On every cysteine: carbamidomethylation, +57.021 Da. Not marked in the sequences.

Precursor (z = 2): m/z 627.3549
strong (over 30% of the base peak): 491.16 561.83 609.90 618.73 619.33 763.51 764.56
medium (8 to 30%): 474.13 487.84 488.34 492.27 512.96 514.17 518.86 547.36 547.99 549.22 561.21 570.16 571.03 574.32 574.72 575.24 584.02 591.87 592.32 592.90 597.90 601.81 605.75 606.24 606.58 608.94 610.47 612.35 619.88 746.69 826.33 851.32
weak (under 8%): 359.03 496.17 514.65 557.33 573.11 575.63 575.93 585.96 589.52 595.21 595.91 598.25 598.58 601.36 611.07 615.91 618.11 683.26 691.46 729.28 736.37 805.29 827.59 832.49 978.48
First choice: RDAFQFLKTK, probability 90%
Modified residues: none
Chemical formula: C58H92N16O15
Share of listed intensity explained: 13%
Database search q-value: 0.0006
Neutral mass: 1252.695 Da
Annotation: 601.36 [b5-NH3] | 618.73 [precursor-H2O²⁺] | 764.56 [y6]

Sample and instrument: Sample origin: Arabidopsis thaliana. Experimental condition: strain: Col-0; material: seedlings; time: 12 days growth; extract: Strep-Tactin affinity purification of TST-AGO1 complexes. The digestion used trypsin. How were the spectra acquired? On Orbitrap Fusion, using CID. Fragment tolerance: 0.5 m/z.